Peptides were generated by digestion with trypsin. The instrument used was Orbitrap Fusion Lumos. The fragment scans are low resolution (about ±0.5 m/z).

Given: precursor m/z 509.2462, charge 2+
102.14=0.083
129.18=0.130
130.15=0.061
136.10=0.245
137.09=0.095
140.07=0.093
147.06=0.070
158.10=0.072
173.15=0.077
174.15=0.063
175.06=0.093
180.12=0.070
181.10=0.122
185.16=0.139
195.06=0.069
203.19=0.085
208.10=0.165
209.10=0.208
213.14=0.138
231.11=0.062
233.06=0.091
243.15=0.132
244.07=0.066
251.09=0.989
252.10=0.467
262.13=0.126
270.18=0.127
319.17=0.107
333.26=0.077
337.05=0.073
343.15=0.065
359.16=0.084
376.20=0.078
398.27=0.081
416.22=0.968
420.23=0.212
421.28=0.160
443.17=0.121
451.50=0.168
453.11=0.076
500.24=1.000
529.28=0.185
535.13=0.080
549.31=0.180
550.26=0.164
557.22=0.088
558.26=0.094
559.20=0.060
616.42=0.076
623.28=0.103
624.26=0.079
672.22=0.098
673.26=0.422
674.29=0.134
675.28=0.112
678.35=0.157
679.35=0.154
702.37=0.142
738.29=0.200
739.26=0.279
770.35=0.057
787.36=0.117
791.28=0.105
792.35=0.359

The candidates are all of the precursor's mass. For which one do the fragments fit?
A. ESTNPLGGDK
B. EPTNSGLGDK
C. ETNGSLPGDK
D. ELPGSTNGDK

ETNGSLPGDK, choice C. b and y ion matches: 5 for A, 5 for B, 10 for C and 5 for D.

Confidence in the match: confident, 99%
Marked peaks: 102.14 a1, 129.18 y1-H2O, 147.06 y1, 203.19 a2, 213.14 b2-H2O, 231.11 b2, 262.13 y2, 319.17 y3, 398.27 y4-H2O, 416.22 y4, 500.24 parent-H2O^2, 529.28 y5, 616.42 y6, 673.26 y7, 674.29 y7+i, 738.29 b8-H2O, 739.26 b8-NH3, 770.35 y8-NH3, 787.36 y8